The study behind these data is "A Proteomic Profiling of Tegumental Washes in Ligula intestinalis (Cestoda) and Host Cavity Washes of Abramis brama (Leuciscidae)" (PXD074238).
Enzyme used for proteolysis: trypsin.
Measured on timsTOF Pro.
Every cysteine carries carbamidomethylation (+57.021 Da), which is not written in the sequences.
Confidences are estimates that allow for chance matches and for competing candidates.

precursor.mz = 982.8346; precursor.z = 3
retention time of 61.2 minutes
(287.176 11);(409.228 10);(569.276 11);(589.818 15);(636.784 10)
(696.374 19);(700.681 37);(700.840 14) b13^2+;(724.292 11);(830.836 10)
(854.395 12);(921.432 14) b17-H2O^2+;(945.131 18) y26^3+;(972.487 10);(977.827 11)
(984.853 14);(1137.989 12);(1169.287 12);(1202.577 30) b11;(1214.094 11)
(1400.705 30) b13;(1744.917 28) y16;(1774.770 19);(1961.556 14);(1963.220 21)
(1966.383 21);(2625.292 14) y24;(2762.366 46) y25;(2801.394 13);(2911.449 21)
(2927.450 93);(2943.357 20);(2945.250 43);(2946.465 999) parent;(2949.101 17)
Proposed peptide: IAHSITAQDHQPTPDSCILSMVVGQLK
Match confidence: 60%
Precursor neutral mass: 2945.482 Da